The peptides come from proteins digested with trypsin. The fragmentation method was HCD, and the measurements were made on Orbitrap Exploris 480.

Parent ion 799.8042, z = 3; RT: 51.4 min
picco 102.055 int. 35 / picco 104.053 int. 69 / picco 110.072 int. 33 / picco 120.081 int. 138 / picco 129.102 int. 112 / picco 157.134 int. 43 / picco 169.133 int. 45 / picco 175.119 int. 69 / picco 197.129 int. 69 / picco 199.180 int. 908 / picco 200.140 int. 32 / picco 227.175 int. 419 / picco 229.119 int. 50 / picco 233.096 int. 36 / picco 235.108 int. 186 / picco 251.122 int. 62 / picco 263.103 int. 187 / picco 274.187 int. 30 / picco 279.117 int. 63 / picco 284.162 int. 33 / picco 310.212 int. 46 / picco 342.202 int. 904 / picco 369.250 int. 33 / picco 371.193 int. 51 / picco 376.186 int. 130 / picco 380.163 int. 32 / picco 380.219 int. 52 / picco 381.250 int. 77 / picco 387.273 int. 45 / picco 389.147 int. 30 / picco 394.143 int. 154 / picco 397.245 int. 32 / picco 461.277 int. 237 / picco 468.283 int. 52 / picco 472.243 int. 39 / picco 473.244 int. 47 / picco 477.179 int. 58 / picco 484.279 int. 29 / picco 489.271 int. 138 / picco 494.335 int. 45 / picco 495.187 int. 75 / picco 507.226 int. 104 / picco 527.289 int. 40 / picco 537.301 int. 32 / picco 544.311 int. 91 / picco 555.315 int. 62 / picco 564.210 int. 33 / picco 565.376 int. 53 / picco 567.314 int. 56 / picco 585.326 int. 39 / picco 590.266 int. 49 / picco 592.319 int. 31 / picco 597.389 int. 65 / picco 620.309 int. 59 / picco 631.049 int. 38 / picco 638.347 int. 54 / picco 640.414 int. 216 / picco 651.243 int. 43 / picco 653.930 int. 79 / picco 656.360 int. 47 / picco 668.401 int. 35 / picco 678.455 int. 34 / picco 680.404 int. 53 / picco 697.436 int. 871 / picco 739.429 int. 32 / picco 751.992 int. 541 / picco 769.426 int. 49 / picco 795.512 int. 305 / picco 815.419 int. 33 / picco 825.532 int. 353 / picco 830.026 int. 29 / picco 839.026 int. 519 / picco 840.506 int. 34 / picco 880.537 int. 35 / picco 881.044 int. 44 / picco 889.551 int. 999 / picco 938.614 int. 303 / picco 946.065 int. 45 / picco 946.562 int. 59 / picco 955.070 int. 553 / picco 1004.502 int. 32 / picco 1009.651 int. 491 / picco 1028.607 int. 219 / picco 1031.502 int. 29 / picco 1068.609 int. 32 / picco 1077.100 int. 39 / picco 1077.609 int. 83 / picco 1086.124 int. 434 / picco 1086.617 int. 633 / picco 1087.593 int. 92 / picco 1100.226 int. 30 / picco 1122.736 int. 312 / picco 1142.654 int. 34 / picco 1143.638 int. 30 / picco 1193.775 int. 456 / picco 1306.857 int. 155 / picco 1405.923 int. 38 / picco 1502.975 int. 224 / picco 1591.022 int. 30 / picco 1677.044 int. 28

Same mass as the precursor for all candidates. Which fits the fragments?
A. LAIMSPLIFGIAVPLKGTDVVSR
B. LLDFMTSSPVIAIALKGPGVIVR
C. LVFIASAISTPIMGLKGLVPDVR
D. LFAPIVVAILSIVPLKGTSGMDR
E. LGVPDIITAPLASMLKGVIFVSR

Answer: B
Matched b and y ions by option: 3 for A, 28 for B, 4 for C, 2 for D and 3 for E.

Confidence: high
Annotated peaks: y18^2+ (889.551), a2 (199.180), b3 (342.202), y7 (697.436), y21^2+ isotope (1086.617), y19^2+ (955.070), y15^2+ (751.992), y17^2+ (839.026), y10 (1009.651), y12 (1193.775), y21^2+ (1086.124), b2 (227.175), y8 (825.532), y11 (1122.736), y16^2+ (795.512), y9 (938.614), a4 (461.277), y15 (1502.975), y20^2+ (1028.607), y6 (640.414), int DF (263.103), int DF-28 (235.108), y13 (1306.857), int DFM (394.143), b4 (489.271), imm(F) (120.081), int LDF (376.186), int LDFM (507.226), y21-17^2+ (1077.609), y13^2+ (653.930), int PVIA (381.250), int DFMT (495.187), imm(M) (104.053), y1 (175.119), int PV (197.129), y12^2+ (597.389), int FM (279.117), int FM-28 (251.122), y19-17^2+ (946.562), b5 (620.309), y7-17 (680.404), int SSPV (371.193), int LD (229.119), int PVI (310.212), int PV-28 (169.133), y19-18^2+ (946.065), y3 (387.273), int PVIAI (494.335), y18-17^2+ (881.044), y14 (1405.923), int MT (233.096), y18-18^2+ (880.537), y22^2+ (1142.654), int SPV (284.162), int IAIA (369.250), int SPVI (397.245), int FMT (380.163), a5 (592.319), y2 (274.187), y17-18^2+ (830.026), y17 (1677.044)